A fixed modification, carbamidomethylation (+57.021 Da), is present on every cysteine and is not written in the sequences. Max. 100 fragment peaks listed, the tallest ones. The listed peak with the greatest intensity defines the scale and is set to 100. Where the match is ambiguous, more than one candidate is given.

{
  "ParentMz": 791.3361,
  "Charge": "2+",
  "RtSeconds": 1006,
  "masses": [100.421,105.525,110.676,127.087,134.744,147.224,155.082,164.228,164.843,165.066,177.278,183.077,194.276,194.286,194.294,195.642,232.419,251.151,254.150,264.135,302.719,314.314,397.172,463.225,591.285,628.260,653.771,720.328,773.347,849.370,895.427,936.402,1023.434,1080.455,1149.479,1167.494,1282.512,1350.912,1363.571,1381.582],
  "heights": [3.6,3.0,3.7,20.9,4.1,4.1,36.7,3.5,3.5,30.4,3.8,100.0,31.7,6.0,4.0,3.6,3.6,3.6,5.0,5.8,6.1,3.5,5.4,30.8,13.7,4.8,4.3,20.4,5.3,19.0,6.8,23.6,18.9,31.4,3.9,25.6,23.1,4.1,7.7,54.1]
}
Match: [Acetyl]-ASVDSGSSEEQGGSSR, probability 99%
Chemical formula: C59H96N20O31
Calculated mass: 1580.6550 Da
Precursor error: +1.6 ppm
Matched intensity: 64%
Source protein: Polymeric immunoglobulin receptor (PIGR, P01833)
Protein's organism: Homo sapiens
Stretches of unproven order: A1-S2, G12-R16
Matched peaks: b2-H2O 183.077, b4-H2O 397.172, y5 463.225, y6 591.285, b7-H2O 628.260, y7 720.328, y8 849.370, y9 936.402, y10 1023.434, y11 1080.455, y12-H2O 1149.479, y12 1167.494, y13 1282.512, y14-H2O 1363.571, y14 1381.582

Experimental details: This sample is of Homo sapiens origin. Experimental condition: material: saliva; clinical group: healthy; fraction: 6. Proteins were proteolysed with trypsin. For these spectra the fragmentation method was HCD.